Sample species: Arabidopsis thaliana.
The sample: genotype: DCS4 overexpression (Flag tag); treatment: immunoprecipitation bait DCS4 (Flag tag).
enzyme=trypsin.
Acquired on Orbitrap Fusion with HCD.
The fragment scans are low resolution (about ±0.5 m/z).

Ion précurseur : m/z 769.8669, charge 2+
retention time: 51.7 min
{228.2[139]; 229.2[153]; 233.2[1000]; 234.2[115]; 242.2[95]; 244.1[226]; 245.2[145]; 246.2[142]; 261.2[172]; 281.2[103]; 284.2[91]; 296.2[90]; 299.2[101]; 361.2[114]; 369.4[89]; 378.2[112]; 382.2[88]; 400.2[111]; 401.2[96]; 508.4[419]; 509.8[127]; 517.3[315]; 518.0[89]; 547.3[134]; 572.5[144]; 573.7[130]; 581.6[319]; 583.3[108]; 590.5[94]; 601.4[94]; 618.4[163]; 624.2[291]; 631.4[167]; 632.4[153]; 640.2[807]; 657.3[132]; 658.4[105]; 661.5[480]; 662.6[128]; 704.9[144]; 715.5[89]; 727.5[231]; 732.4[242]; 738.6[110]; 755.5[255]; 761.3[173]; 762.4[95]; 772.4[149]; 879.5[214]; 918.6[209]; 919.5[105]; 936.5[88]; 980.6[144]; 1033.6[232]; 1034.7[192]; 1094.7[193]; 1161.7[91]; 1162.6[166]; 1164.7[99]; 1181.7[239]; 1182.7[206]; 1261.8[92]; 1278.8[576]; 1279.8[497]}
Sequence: FIPSNTFAHYDQV
How sure: 99%
Modified residues: none
Elemental formula: C72H99N17O21
Monoisotopic mass: 1537.7201 Da
Matched intensity: 47%
Specificity: one end was not made by the enzyme
Identified fragments:
361.2 → y3
661.5 → y5
732.4 → y6
879.5 → y7
980.6 → y8
1094.7 → y9
1181.7 → y10
1278.8 → y11
640.2 → y11²⁺
261.2 → b2
508.4 → b9²⁺
229.2 → y2-NH3
1161.7 → b10-NH3
233.2 → a2
761.3 → parent-H2O²⁺
662.6 → y5 iso1
1182.7 → y10 iso1
1279.8 → y11 iso1